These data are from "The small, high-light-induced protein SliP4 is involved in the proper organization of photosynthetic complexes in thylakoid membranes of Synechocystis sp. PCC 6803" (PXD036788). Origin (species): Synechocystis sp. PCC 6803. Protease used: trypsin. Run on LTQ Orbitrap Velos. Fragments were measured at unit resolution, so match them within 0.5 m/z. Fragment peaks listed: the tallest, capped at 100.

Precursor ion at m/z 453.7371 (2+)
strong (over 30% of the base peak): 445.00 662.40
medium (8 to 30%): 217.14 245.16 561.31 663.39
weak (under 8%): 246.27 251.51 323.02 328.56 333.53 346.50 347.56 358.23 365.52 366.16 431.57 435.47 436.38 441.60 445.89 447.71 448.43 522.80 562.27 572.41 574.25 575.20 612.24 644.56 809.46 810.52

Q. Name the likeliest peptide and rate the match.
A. PFTIDSAR (99%)

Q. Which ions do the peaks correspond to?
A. {"a2": 217.14, "b2": 245.16, "parent-H2O 2+": 445.00, "y4": 448.43, "y5": 561.31, "y5 13C": 562.27, "b5": 574.25, "b5 13C": 575.20, "y6": 662.40, "y6 13C": 663.39, "y7": 809.46, "y7 13C": 810.52}